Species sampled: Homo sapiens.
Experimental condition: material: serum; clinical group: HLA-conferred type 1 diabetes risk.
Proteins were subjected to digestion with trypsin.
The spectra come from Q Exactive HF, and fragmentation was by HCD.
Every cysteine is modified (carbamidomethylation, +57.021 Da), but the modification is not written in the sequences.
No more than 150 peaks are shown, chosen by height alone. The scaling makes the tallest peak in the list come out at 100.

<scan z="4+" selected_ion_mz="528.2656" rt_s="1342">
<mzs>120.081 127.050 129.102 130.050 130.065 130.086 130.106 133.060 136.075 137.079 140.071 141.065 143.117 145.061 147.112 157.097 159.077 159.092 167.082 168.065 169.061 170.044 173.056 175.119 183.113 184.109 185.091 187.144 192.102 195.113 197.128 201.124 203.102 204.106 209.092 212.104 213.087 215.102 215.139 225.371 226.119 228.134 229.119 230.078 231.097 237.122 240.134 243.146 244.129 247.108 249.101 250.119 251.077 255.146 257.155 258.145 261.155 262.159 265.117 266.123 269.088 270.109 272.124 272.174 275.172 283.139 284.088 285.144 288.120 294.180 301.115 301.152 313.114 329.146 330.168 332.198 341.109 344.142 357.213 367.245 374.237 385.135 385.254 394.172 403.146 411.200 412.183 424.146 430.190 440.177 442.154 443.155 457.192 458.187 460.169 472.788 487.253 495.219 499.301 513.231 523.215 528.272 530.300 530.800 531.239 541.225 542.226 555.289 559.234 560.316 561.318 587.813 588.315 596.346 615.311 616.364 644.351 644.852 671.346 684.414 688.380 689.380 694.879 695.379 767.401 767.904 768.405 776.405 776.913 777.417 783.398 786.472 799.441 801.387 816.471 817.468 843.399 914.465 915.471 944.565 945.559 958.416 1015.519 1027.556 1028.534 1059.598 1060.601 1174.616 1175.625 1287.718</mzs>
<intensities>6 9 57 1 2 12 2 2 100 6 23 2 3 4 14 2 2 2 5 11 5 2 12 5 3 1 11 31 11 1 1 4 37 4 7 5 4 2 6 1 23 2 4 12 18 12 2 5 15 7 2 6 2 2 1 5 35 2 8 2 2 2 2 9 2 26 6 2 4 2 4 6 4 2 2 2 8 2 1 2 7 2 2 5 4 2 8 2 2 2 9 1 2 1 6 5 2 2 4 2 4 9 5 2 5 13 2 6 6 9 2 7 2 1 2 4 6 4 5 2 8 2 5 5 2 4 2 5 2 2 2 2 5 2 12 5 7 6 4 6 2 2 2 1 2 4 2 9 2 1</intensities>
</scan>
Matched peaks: 147.11 y1, 261.16 y2, 374.24 y3, 560.32 y4, 688.38 y5, 816.47 y6, 944.57 y7, 472.79 y7++, 1059.60 y8, 530.30 y8++, 1174.62 y9, 587.81 y9++, 1287.72 y10, 644.35 y10++, 694.88 y11++, 776.41 y12++, 231.10 b2, 288.12 b3, 403.15 b4, 460.17 b5, 559.23 b6, 129.10 y1-H2O, 130.09 y1-NH3, 243.15 y2-H2O, 244.13 y2-NH3, 357.21 y3-NH3, 671.35 y5-NH3, 799.44 y6-NH3, 767.40 y12-H2O++, 767.90 y12-NH3++, 213.09 b2-H2O, 270.11 b3-H2O, 385.14 b4-H2O, 442.15 b5-H2O, 541.23 b6-H2O, 203.10 a2, 531.24 a6, 145.06 internal-GD-CO, 157.10 internal-GV, 173.06 internal-GD, 187.14 internal-TL-CO, 197.13 internal-TL-H2O, 201.12 internal-LN(deam)-CO, 215.14 internal-TL, 228.13 internal-IN, 229.12 internal-LN(deam), 230.08 internal-GDG, 237.12 internal-YT-CO, 247.11 internal-YT-H2O, 265.12 internal-YT, 272.12 internal-DGV, 329.15 internal-GDGV, 344.14 internal-LN(deam)D, 385.25 internal-KKQ, 487.25 internal-N(deam)DKK, 136.08 imm Y, 159.09 imm W, 137.08 imm Y 13C, 204.11 a2 13C, 262.16 y2 13C, 266.12 internal-YT 13C, 443.16 b5-H2O 13C, 530.80 y8++ 13C, 542.23 b6-H2O 13C, 561.32 y4 13C, 588.32 y9++ 13C, 644.85 y10++ 13C, 689.38 y5 13C, 695.38 y11++ 13C, 768.41 y12-NH3++ 13C, 776.91 y12++ 13C, 777.42 y12++ 13C2, 817.47 y6 13C, 1060.60 y8 13C, 1175.63 y9 13C
Plausible peptides: {"TEGDGVYTLN(deam)DKKQWINK": 0.99}
Mods: deamidation on N10 | Formula: C93H144N24O32 | Calculated mass: 2109.0378 Da | Error: -2.2 ppm | Bond coverage: 16 of 17 | Measured neutral mass: 2109.033 Da